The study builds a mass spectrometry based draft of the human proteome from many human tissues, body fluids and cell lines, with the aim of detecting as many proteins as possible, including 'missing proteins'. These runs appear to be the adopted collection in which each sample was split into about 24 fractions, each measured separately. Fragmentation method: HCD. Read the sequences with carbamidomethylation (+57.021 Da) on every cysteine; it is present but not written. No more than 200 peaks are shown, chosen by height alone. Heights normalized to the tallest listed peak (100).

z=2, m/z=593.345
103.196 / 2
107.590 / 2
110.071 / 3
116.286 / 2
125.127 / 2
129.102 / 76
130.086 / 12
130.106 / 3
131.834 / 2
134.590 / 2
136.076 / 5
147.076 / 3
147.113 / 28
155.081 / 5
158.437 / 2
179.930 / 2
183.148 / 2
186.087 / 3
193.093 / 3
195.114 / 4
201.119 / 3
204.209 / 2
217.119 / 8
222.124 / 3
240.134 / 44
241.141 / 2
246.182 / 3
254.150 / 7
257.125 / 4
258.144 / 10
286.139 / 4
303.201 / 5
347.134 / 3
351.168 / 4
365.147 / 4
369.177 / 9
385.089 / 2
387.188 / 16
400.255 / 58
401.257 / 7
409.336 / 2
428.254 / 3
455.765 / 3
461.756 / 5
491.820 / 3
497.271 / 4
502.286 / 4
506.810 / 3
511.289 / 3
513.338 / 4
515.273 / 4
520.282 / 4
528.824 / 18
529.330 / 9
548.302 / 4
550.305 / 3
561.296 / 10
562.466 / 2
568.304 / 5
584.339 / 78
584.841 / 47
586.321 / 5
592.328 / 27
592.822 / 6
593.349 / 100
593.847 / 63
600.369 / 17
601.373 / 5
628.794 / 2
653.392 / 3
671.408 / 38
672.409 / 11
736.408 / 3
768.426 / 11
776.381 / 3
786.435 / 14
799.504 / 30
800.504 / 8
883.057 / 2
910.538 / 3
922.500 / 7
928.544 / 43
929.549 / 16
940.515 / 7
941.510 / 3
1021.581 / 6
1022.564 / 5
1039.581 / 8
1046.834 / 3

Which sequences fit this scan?
EKEKASLPGVK (0.99)

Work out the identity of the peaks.
precursor^2+ 593.349; precursor-H2O^2+ 584.339; y1-H2O 129.102; precursor^2+ isotope 593.847; y4 400.255; precursor-H2O^2+ isotope 584.841; b2-H2O 240.134; y9 928.544; y7 671.408; y8 799.504; y1 147.113; y10^2+ 528.824; y6 600.369; b3 387.188; y9 isotope 929.549; b7 786.435; y1-NH3 130.086; b7-H2O 768.426; y7 isotope 672.409; b2 258.144; y10^2+ isotope 529.330; b3-H2O 369.177; b10 1039.581; y8 isotope 800.504; y4 isotope 401.257; b9 940.515; b9-H2O 922.500; internal PGV 254.150; y6 isotope 601.373; b5-H2O 568.304; b9-H2O^2+ 461.756; internal PG 155.081; y3 303.201; b5 586.321; y5 513.338; b4-H2O 497.271; y1-H2O isotope 130.106; b9 isotope 941.510; y7-H2O 653.392; y9-H2O^2+ 455.765; b10-H2O^2+ 511.289; y2 246.182; y9-H2O 910.538

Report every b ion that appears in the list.
b2, b3, b5, b7, b9 and b10.